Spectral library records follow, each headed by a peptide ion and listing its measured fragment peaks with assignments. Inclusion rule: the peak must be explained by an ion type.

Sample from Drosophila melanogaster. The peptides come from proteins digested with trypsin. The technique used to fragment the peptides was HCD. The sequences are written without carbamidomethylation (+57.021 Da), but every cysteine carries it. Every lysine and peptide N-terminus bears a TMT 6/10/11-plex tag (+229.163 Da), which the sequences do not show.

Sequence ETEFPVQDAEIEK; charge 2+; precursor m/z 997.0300
230.170:100 whole tag
325.187:5 PVQ internal
331.217:26 a1
359.212:35 b1
376.275:25 y1
432.266:9 a2
460.260:26 b2
505.319:15 y2
561.308:30 a3
589.303:49 b3
618.404:11 y3
708.377:23 a4
736.372:23 b4
818.484:9 y5
Reliability: almost certain

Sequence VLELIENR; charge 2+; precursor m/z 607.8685
112.087:16 imm. R-NH3
158.093:16 y1-NH3
175.119:61 y1
199.181:7 LI-CO internal
215.139:10 LE-CO internal
227.176:6 LI internal
230.171:100 whole tag
243.134:33 LE internal
244.093:7 EN internal
272.136:32 y2-NH3
289.162:64 y2
301.244:35 a1
329.239:32 b1
356.219:16 LEL internal
401.179:7 y3-NH3
442.324:21 b2
531.290:6 y4
543.372:8 a3
571.367:85 b3
644.374:24 y5
656.457:11 a4
684.451:74 b4
773.416:12 y6
797.535:25 b5
886.501:36 y7
926.579:18 b6
Reliability: almost certain

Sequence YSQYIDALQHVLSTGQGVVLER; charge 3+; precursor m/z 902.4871
110.072:100 imm. H
136.076:17 imm. Y
158.093:2 y1-NH3
175.119:21 y1
209.140:14 HV-CO internal
216.098:2 SQ internal
229.119:6 ID internal
230.171:10 whole tag
237.135:9 HV internal
242.150:2 LQ internal
256.166:2 GVV internal
266.125:4 QH internal
287.136:4 y2-NH3
300.156:4 IDA internal
304.162:2 y2
365.194:2 QHV internal
365.239:3 a1
392.182:4 YID internal
393.234:8 b1
400.220:2 y3-NH3
417.247:3 y3
480.266:6 b2
516.315:3 y4
580.331:4 a3
608.326:29 b3
672.406:5 y6
724.874:5 b10^2
743.394:6 a4
754.363:2 b4-NH3
771.390:35 b4
774.409:2 b11^2
800.466:3 y7
856.478:2 a5
857.486:11 y8
884.474:11 b5
958.534:10 y9
999.501:49 b6
1042.543:3 a7
1045.566:27 y10
1070.539:38 b7
1140.639:3 y11-H2O
1141.635:3 y11-H2O M+1
1155.628:4 a8
1158.651:47 y11
1183.623:21 b8
1257.719:22 y12
1283.687:3 a9
1311.682:20 b9
1394.779:11 y13
1522.835:2 y14
1523.840:3 y14 M+1
Reliability: almost certain